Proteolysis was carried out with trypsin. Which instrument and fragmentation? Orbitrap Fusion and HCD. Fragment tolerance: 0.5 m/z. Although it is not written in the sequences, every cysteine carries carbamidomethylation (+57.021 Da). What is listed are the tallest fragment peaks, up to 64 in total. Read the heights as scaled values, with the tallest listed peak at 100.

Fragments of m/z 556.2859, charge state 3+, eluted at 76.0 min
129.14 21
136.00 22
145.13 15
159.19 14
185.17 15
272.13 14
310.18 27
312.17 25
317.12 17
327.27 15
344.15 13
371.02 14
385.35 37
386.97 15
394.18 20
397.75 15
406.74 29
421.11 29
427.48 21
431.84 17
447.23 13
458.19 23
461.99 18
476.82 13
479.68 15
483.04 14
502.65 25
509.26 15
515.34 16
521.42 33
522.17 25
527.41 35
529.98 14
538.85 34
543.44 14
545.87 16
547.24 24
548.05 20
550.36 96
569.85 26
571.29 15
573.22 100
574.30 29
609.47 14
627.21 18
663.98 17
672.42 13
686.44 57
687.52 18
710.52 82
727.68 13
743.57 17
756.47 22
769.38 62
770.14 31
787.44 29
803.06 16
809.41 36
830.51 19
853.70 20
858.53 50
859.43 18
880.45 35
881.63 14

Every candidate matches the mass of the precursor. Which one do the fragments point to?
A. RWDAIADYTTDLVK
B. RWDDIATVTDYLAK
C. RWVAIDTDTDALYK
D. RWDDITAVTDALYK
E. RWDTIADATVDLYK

D
Matches among the b and y ions: 3 for A, 11 for B, 7 for C, 15 for D and 7 for E.

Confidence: secure
Fragment assignments: 573.22 [b4] | 550.36 [prec-H2O 3+] | 710.52 [y6] | 769.38 [b6-H2O] | 686.44 [b5] | 858.53 [b7] | 809.41 [y7] | 880.45 [y8] | 574.30 [b4 iso1] | 787.44 [b6] | 310.18 [y2] | 458.19 [b3] | 136.00 [imm Y] | 129.14 [a1 or y1-H2O] | 394.18 [b6 2+] | 859.43 [b7 iso1] | 687.52 [b5 iso1] | 881.63 [y8 iso1] | 159.19 [imm W] | 529.98 [b9 2+] | 609.47 [y5]